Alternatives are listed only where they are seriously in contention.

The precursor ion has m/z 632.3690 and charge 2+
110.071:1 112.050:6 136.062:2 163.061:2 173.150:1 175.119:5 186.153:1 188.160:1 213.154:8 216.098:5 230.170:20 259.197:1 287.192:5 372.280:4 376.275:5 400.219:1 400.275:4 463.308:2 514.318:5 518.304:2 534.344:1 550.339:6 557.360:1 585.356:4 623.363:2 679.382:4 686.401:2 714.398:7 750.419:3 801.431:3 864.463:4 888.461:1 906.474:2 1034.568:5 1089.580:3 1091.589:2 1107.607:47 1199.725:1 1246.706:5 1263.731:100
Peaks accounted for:
| m/z | ion |
|---|---|
| 376.28 | y1 |
| 463.31 | y2 |
| 550.34 | y3 |
| 679.38 | y4 |
| 750.42 | y5 |
| 864.46 | y6 |
| 287.19 | b1 |
| 400.28 | b2 |
| 514.32 | b3 |
| 585.36 | b4 |
| 714.40 | b5 |
| 801.43 | b6 |
| 888.46 | b7 |
| 259.20 | a1 |
| 372.28 | a2 |
| 557.36 | a4 |
| 686.40 | a5 |
| 623.36 | precursor-H2O++ |
| 1263.73 | precursor |
| 230.17 | tag ion |
Top candidate: (tmt)-GLNAESSK(tmt)
Certainty: 0.99
Modifications: a TMT 6/10/11-plex tag on the N-terminus and a TMT 6/10/11-plex tag on K8; Share of listed intensity explained: 65%; Bond coverage: 7 of 7; Species: Homo sapiens

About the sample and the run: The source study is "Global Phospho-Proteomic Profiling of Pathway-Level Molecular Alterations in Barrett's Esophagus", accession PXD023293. Derived from Homo sapiens. Recorded for this sample: material: esophageal biopsy; multiplexed: Barrett's esophagus, paired adjacent normal and non-Barrett's control biopsies. Proteins were cut into peptides with trypsin. Measured on Q Exactive HF-X. Peaks come from MaxQuant's processed lists, in which most multiply charged fragments are given as 1+.